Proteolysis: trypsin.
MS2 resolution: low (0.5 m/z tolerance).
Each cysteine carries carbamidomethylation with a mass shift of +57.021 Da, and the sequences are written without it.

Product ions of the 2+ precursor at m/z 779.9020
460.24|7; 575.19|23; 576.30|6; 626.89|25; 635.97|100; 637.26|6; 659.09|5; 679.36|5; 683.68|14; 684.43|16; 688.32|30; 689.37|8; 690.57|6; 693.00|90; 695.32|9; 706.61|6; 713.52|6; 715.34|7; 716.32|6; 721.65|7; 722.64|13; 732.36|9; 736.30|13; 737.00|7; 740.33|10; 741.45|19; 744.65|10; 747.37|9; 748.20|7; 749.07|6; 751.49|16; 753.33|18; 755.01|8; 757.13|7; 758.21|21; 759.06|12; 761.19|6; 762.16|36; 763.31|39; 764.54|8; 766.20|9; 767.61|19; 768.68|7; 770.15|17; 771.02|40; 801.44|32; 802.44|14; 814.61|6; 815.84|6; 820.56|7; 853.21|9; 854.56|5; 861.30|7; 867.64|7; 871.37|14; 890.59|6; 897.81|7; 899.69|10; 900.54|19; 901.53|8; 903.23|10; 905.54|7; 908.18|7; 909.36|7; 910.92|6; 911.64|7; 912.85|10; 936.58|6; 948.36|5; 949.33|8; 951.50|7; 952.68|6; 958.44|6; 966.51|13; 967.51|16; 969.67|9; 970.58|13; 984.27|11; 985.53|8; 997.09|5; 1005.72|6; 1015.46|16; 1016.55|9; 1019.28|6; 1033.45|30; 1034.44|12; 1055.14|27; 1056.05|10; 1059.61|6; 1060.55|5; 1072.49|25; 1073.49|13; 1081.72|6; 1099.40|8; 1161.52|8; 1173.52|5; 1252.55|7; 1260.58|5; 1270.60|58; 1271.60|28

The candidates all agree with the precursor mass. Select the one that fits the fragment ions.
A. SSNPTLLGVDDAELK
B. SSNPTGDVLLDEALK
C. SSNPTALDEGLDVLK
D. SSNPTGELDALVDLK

B: SSNPTGDVLLDEALK.

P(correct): 99%
Interpreted peaks: 460.24 = y4+; 575.19 = y5+; 688.32 = y6+; 801.44 = y7+; 900.54 = y8+; 1015.46 = y9+; 1072.49 = y10+; 1173.52 = y11+; 1270.60 = y12+; 635.97 = y12++; 693.00 = y13++; 736.30 = y14++; 659.09 = b7+; 758.21 = b8+; 871.37 = b9+; 984.27 = b10+; 1099.40 = b11+; 1252.55 = y12-H2O+; 740.33 = b8-H2O+; 966.51 = b10-H2O+; 771.02 = precursor-H2O++; 576.30 = y5+ iso1; 689.37 = y6+ iso1; 759.06 = b8+ iso1; 802.44 = y7+ iso1; 901.53 = y8+ iso1; 1016.55 = y9+ iso1; 1073.49 = y10+ iso1; 1271.60 = y12+ iso1